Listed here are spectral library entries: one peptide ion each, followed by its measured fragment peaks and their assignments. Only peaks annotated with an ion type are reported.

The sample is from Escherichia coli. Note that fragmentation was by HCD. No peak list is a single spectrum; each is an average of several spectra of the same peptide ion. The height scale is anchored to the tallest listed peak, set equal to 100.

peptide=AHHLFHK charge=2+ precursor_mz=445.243
181.108/33% a2
209.103/100% b2
223.155/6% HL-CO internal
251.150/16% HL internal
257.139/5% FH-CO internal
266.161/20% y2-H2O
275.125/6% HH internal
284.172/23% y2
285.134/19% FH internal
328.151/17% b3-H2O
341.195/6% y5^2
346.162/17% b3
372.190/2% b6^2
409.724/14% y6^2
413.229/6% y3-H2O
431.240/23% y3
436.238/7% p-H2O^2
459.246/11% b4
526.313/4% y4-H2O
544.324/13% y4
578.319/3% a5
606.315/10% b5
681.383/43% y5
715.377/4% a6
743.373/5% b6
Certainty: very high, 99%

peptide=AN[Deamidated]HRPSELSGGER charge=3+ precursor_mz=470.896
102.055/10% Imm-E
110.072/43% Imm-H
112.087/8% Imm-R-NH3
158.092/8% y1-NH3
159.077/8% a2
175.119/46% y1
185.092/6% PS internal
187.071/10% b2
253.122/8% y5^2
294.168/7% HR internal
296.135/7% a3
324.130/6% b3
361.183/11% y3
374.181/6% y7^2
388.178/12% b7-H2O^2
397.183/24% b7^2
408.874/34% y11^3
418.204/55% y4
447.216/24% y12^3
453.725/9% b8^2
462.220/5% b4-H2O
464.890/26% p-H2O^3
480.232/8% b4
505.236/100% y5
535.274/5% y10-H2O^2
544.278/36% y10^2
603.802/7% y11-H2O^2
612.807/81% y11^2
618.321/23% y6
661.317/6% y12-H2O^2
670.321/22% y12^2
747.363/6% y7
793.359/21% b7
834.395/6% y8
931.447/12% y9
Certainty: very high, 99%

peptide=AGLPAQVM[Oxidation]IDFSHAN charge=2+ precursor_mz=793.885
101.071/29% a2
110.071/100% Imm-H
120.081/42% Imm-F
129.066/8% b2
187.072/10% y2-NH3
242.150/11% b3
296.135/8% SHA internal
297.156/86% PAQ internal
341.156/38% y3
396.225/17% PAQV internal
428.189/21% y4
543.257/12% PAQVM[Oxidation] internal
558.229/10% y5-NH3
575.257/16% y5
672.281/26% y6-H2O
690.282/17% y6
803.370/12% y7
886.406/15% y8-CH4SO
950.407/11% y8
985.477/11% y9-CH4SO
1049.482/8% y9
1184.577/8% y11-CH4SO
Certainty: very high, 99%

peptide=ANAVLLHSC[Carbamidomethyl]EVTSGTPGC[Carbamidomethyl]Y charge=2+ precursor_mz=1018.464
133.044/8% Imm-C(cam)
155.082/5% PG internal
186.088/4% b2
218.060/12% GC[Carbamidomethyl] internal
257.125/7% b3
315.112/41% PGC[Carbamidomethyl] internal
324.102/5% y2-H2O
342.112/32% y2
356.196/3% b4
399.134/8% y3
469.280/4% b5
496.187/100% y4
582.361/2% b6
597.233/4% y5
636.246/2% y6-H2O
691.424/3% a7
719.422/8% b7
806.450/4% b8
919.426/2% b18-NH3^2
1095.530/7% b10
1194.597/10% b11
1277.634/3% b12-H2O
1295.642/3% b12
1364.657/2% b13-H2O
1421.676/2% b14-H2O
1439.681/2% b14
1440.696/3% b14 isotope
1512.752/3% a15
1522.737/8% b15-H2O
1540.747/8% b15
Certainty: very high, 99%

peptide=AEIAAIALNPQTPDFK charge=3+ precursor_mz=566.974
120.081/67% Imm-F
129.102/52% y1-H2O
130.087/21% y1-NH3
147.113/33% y1
173.092/71% a2
201.088/93% b2
276.169/19% y2-H2O
294.181/99% y2
299.171/16% ALN internal
314.171/27% b3
315.169/12% b3 isotope
325.187/15% LNP internal
327.203/38% AAIA internal
385.209/21% b4
409.212/22% y3
416.715/27% y7^2
456.245/37% b5
506.261/76% y4
539.246/23% PQTPD internal
589.302/17% y5-H2O
607.310/41% y5
832.419/100% y7
946.465/14% y8
Certainty: very high, 99%